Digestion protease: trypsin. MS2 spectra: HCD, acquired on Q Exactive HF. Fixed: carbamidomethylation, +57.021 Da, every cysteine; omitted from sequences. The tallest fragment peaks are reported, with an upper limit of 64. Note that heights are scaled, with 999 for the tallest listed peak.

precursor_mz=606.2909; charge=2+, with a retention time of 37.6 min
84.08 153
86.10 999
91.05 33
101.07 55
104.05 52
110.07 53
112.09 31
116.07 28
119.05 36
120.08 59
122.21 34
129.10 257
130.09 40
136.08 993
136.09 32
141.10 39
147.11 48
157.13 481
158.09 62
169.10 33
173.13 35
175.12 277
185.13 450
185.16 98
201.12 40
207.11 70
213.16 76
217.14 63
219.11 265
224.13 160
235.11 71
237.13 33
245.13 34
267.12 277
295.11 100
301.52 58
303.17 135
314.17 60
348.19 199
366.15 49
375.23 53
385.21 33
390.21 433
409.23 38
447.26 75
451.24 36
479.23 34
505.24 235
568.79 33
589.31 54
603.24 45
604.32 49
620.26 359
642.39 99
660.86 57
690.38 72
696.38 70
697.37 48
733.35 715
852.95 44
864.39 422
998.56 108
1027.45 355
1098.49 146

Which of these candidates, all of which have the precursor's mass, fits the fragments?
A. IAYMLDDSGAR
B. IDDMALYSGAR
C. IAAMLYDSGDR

Result: A, IAYMLDDSGAR. Matched fragment ions of the b and y series: 11 for A, 4 for B and 4 for C.

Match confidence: 99%
Fragment annotation: 86.10 -> Imm-L/I, 104.05 -> Imm-M, 112.09 -> Imm-R-NH3, 136.08 -> Imm-Y, 157.13 -> a2, 158.09 -> y1-NH3, 175.12 -> y1, 185.13 -> b2, 207.11 -> int. AY-CO, 217.14 -> int. ML-CO, 235.11 -> int. AY, 245.13 -> int. ML, 267.12 -> int. YM-CO, 295.11 -> int. YM, 348.19 -> b3, 366.15 -> int. AYM, 390.21 -> y4, 451.24 -> a4, 479.23 -> b4, 505.24 -> y5, 603.24 -> y6-NH3, 620.26 -> y6, 733.35 -> y7, 864.39 -> y8, 1027.45 -> y9, 1098.49 -> y10